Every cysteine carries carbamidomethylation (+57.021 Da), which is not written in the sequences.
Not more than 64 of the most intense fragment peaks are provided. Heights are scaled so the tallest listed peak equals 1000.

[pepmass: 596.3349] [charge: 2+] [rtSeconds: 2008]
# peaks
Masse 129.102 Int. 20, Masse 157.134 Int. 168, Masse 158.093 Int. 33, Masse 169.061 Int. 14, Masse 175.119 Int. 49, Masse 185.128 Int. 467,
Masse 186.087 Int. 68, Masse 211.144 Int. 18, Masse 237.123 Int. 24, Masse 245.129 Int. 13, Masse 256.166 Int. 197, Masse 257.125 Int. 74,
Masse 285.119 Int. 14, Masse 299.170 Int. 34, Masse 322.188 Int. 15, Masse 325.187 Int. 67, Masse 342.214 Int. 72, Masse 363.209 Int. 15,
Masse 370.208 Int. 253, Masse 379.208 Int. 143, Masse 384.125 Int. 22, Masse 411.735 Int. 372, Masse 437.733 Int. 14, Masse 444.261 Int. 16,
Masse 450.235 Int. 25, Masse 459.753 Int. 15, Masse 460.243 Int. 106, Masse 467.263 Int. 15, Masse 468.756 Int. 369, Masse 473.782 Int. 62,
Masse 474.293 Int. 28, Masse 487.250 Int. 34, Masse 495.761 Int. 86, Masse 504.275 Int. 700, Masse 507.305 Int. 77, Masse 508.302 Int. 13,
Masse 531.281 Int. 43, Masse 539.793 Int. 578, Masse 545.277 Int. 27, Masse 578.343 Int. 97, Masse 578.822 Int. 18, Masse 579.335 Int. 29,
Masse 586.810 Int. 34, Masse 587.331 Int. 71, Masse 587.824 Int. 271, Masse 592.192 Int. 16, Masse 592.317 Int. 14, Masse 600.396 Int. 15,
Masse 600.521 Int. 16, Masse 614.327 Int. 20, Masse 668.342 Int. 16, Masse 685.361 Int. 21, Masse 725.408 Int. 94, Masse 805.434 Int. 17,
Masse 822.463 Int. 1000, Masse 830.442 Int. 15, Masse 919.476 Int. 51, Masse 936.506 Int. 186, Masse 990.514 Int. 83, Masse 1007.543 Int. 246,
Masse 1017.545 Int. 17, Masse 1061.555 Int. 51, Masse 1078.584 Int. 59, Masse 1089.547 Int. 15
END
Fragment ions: 157.134 = a2+ | 158.093 = y1-NH3+ | 175.119 = y1+ | 185.128 = b2+ | 186.087 = int(AN) | 245.129 = int(PF) | 256.166 = b3+ | 257.125 = int(AAN) | 322.188 = y2+ | 342.214 = a4+ | 363.209 = y6++ | 370.208 = b4+ | 379.208 = y3+ | 411.735 = y7++ | 444.261 = int(PFAK) | 450.235 = b5-NH3+ | 460.243 = y8-NH3++ | 467.263 = b5+ | 468.756 = y8++ | 495.761 = y9-NH3++ | 504.275 = y9++ | 507.305 = y4+ | 531.281 = y10-NH3++ | 539.793 = y10++ | 578.343 = y5+ | 587.331 = precursor-H2O++ | 587.824 = precursor-NH3++ | 614.327 = b6+ | 668.342 = b7-NH3+ | 685.361 = b7+ | 725.408 = y6+ | 805.434 = y7-NH3+ | 822.463 = y7+ | 919.476 = y8-NH3+ | 936.506 = y8+ | 990.514 = y9-NH3+ | 1007.543 = y9+ | 1017.545 = b10+ | 1061.555 = y10-NH3+ | 1078.584 = y10+
Proposed peptides:
#1 IAANPFAKGFR (confidence 0.99)
Mods: none | Chemical formula: C56H86N16O13 | Calculated mass: 1190.6560 Da | Explained intensity: 92% | Neutral mass: 1190.655 Da | Residues whose order the peaks leave open: none

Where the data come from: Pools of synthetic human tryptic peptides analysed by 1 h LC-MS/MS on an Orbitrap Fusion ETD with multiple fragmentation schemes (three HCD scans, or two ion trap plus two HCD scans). Conditions of this sample: run type: standard. The method of fragmentation was HCD. Origin: chemical peptide synthesis.